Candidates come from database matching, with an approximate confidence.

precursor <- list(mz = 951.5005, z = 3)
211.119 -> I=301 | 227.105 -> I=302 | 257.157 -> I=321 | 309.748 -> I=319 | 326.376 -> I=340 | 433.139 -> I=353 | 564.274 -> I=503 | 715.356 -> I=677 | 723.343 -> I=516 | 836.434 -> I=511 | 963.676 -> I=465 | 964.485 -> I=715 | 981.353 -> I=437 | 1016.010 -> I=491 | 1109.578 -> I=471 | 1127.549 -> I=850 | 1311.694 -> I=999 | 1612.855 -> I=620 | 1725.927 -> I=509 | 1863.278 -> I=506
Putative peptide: HGQTLDALQYLTSLFVNKESEAFIK [strong, 90%]
Theoretical neutral mass: 2851.4756 Da | Share of listed intensity explained: 51% | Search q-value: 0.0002 | From protein: RNA-binding protein KhpB (khpB, B0MH44) | Protein positions: 158-182 | Species: Anaerostipes caccae | Measured neutral mass: 2851.480 Da
What each peak is:
1311.694,y11
1127.549,b10
964.485,b9
1612.855,y14
723.343,b7
836.434,b8
1725.927,y15
564.274,b10(2+)

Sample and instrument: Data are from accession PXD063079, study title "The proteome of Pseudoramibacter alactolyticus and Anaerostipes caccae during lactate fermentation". Species listed for the study: Anaerostipes caccae and Pseudoramibacter alactolyticus. Experimental condition: material: cells; time: mid-exponential phase. Cleavage enzyme: trypsin. The fragmentation method was HCD, and the measurements were made on Q Exactive.